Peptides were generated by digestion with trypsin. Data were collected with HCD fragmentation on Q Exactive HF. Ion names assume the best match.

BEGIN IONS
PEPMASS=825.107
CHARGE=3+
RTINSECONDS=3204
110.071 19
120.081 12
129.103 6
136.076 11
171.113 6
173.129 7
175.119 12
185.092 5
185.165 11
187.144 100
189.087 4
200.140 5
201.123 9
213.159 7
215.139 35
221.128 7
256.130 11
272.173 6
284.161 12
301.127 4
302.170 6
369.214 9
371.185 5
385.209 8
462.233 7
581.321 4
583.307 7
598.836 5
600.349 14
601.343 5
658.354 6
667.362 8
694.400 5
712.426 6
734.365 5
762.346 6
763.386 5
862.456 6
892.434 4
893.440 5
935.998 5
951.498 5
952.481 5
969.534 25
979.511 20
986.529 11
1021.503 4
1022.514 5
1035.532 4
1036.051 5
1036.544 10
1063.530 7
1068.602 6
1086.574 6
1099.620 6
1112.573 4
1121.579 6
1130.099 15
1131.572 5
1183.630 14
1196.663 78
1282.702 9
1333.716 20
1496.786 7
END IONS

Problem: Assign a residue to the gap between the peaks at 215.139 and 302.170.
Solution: Observed difference: 87.031. Matching residue: serine (S). Residue mass: 87.032.

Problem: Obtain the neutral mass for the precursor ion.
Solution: M = (m/z − 1.00728) × 3 = 2472.299 Da.

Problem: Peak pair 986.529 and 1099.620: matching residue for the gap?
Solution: Taking the difference yields 113.091, in agreement with leucine or isoleucine (L/I), residue mass 113.084.

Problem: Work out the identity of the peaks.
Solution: 175.119 is y1 | 600.349 is y5 | 986.529 is y9 | 1099.620 is y10 | 1196.663 is y11 | 598.836 is y11(2+) | 1333.716 is y12 | 667.362 is y12(2+) | 1496.786 is y13 | 862.456 is y15(2+) | 935.998 is y16(2+) | 979.511 is y17(2+) | 1036.051 is y18(2+) | 1086.574 is y19(2+) | 1130.099 is y20(2+) | 215.139 is b2 | 302.170 is b3 | 658.354 is y12-H2O(2+) | 1121.579 is y20-NH3(2+) | 284.161 is b3-H2O | 385.209 is b4-H2O | 187.144 is a2 | 171.113 is internal LG | 173.129 is internal LS-CO | 185.092 is internal PS | 189.087 is internal ST | 201.123 is internal LS | 301.127 is internal YH | 462.233 is internal LSFN | 110.071 is imm. H | 120.081 is imm. F | 136.076 is imm. Y | 1036.544 is y18(2+)+i

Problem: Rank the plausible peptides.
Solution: TLSTLSFNLYHPLGSELPSIQR
ID confidence: near certain, 99%

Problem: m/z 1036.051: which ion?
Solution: That's y18(2+) at m/z 1036.051, in other words the last 18 residues (LSFNLYHPLGSELPSIQR), charge 2+.